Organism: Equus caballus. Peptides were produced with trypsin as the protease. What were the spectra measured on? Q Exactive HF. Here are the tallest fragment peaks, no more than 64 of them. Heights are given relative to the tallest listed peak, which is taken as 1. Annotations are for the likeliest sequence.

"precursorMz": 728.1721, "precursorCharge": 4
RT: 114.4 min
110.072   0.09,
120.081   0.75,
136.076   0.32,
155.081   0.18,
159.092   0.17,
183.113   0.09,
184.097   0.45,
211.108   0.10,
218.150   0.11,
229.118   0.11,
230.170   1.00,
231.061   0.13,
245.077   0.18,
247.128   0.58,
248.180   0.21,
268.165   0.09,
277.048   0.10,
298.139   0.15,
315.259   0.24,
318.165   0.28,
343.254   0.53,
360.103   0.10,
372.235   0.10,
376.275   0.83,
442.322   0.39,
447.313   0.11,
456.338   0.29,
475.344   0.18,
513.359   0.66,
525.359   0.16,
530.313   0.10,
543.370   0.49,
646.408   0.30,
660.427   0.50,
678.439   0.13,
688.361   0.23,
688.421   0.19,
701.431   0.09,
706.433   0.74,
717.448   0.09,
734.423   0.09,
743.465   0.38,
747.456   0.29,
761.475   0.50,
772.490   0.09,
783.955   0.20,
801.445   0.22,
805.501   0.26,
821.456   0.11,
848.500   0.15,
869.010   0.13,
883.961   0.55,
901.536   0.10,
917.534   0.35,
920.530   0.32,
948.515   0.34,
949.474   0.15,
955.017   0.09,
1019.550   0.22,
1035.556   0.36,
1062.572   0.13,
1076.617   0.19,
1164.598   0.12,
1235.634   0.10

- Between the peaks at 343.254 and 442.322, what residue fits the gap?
  The two peaks differ by 99.068; this matches valine (V), residue mass 99.068.

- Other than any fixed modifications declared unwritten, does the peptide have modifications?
  Yes, it carries a TMT 6/10/11-plex tag on the N-terminus, a TMT 6/10/11-plex tag on K13 and a TMT 6/10/11-plex tag on K20.

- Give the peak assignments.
  376.275 is y1 +K(+229.16) | 475.344 is y2 +V | 646.408 is y4 +GN | 747.456 is y5 +T | 1062.572 is y7 +EW | 783.955 is y9^2 +FK(+229.16) | 869.010 is y11^2 +GL | 917.534 is y12^2 +P | 343.254 is b1 +(+229.16)-I | 442.322 is b2 +V | 513.359 is b3 +A | 660.427 is b4 +F | 761.475 is b5 +T | 1076.617 is b8 +LSD | 743.465 is b5-H2O | 315.259 is a1 | 268.165 is int PGL | 772.490 is int PGLFK(+229.16) | 901.536 is int PGLFK(+229.16)E | 120.081 is imm F | 159.092 is imm W | 230.170 is whole tag

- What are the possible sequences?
  (+229.16)-IVAFTLSDPGLFK(+229.16)EWTGNVK(+229.16) [0.99]